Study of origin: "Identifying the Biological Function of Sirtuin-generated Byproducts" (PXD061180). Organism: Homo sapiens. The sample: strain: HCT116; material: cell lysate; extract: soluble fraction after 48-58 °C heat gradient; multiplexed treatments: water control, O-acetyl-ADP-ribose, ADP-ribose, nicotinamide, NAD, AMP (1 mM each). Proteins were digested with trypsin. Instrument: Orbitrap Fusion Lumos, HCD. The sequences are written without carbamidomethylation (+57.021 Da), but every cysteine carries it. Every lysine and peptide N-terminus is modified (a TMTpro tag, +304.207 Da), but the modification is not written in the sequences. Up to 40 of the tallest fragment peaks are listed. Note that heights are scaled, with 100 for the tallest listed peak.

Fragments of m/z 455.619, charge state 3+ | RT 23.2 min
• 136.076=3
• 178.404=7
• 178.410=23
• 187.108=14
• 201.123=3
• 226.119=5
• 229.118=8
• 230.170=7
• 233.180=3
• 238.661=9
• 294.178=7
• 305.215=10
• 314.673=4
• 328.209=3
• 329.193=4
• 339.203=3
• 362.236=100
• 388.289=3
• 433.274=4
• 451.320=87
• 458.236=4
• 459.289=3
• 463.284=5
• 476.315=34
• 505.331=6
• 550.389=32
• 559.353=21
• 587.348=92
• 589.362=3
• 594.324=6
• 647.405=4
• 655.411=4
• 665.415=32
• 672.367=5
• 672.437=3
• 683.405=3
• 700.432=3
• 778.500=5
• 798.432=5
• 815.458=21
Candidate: GPQIDVK (prob. 50%) or GPQLDVK (prob. 50%)
I/L variants: identical fragment masses.
Ions assigned, assuming the first:
201.12  int(ID-CO)
226.12  int(PQ)
229.12  int(ID)
305.22  cleaved tag
339.20  int(PQI)
362.24  b1+
451.32  y1+
459.29  b2+
550.39  y2+
559.35  a3+
587.35  b3+
647.41  y3-H2O+
665.42  y3+
672.44  a4+
683.41  b4-NH3+
700.43  b4+
778.50  y4+
798.43  b5-NH3+
815.46  b5+